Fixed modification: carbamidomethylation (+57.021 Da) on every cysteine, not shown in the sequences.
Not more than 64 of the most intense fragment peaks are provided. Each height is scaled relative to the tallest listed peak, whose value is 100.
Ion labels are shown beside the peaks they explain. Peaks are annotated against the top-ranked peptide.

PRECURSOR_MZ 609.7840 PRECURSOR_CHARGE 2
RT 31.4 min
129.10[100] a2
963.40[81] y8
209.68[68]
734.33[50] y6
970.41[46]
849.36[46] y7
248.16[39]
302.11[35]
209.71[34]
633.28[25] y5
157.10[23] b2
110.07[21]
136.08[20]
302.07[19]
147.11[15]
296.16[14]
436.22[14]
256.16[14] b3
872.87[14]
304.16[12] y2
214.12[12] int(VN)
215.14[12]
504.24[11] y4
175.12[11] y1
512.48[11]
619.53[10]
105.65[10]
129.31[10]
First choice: GVVNDTEAEER - 0.99
Modified residues: none; Molecular formula: C48H79N15O22; Calculated mass: 1217.5524 Da; Share of listed intensity explained: 50%; Bond coverage: 8 of 10; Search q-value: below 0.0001; Neutral mass: 1217.553 Da

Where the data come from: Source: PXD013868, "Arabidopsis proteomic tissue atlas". Species of origin: Arabidopsis thaliana. Recorded for this sample: strain: Columbia-0; genotype: wild type. The proteins underwent trypsin digestion. Measured on Q Exactive HF (HCD).